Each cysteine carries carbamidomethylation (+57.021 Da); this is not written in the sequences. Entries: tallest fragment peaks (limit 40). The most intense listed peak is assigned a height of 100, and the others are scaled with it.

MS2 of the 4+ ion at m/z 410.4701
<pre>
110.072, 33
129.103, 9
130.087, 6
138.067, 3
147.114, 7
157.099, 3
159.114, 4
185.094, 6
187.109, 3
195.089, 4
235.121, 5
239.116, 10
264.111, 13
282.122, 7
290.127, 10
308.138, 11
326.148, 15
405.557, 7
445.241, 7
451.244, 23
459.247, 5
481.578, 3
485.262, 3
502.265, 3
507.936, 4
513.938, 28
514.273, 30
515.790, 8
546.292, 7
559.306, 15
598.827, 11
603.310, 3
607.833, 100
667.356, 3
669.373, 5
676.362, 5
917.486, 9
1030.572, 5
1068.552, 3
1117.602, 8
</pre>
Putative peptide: VSTHPSLSQRPGGSTK
Confidence in the match: 99%
Mass error: +1.7 ppm | Intensity explained: 86% | Bond coverage: 9 of 15 | Protein: Trans-Golgi network integral membrane protein 2 (TGOLN2, O43493) | Location: 40-55 | Taxon: Homo sapiens | Measured neutral mass: 1637.851 Da | Order not fixed by the main ion series: S8-R10, P11-T15
Matched peaks:
  147.114 y1
  546.292 y6
  917.486 y9
  459.247 y9^2
  1030.572 y10
  515.790 y10^2
  1117.602 y11
  559.306 y11^2
  607.833 y12^2
  405.557 y12^3
  676.362 y13^2
  451.244 y13^3
  513.938 y15^3
  187.109 b2
  129.103 y1-H2O
  130.087 y1-NH3
  598.827 y12-H2O^2
  667.356 y13-H2O^2
  159.114 a2
  157.099 internal PS-CO
  185.094 internal PS
  235.121 internal HP
  239.116 internal TH
  308.138 internal STH-H2O
  326.148 internal STH
  669.373 internal PSLSQR
  110.072 Imm-H
  514.273 y15^3+i

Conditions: Species of origin: Homo sapiens. Frag. method: HCD.